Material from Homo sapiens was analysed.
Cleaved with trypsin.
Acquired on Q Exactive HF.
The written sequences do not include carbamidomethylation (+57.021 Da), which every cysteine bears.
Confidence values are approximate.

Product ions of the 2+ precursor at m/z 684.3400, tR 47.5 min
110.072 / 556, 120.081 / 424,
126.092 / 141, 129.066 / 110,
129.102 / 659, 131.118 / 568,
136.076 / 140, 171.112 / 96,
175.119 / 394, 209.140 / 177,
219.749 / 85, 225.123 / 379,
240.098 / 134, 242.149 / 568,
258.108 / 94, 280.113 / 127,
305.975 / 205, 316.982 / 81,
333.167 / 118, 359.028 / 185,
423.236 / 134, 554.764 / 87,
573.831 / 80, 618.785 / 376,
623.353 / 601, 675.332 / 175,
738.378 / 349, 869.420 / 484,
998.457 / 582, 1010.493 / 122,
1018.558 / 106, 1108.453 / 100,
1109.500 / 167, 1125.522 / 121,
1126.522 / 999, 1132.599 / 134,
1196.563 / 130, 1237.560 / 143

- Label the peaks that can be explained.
  y9	1126.522
y5	623.353
y8	998.457
b2	242.149
y7	869.420
F immonium	120.081
y1	175.119
b2-NH3	225.123
y10-H2O²⁺	618.785
y6	738.378
precursor-H2O²⁺	675.332
y9-NH3	1109.500
y10-NH3	1237.560
QE-H2O internal	240.098
y3	423.236
QE internal	258.108
y9-H2O²⁺	554.764

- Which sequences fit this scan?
  LQQEMDSLTFR 90%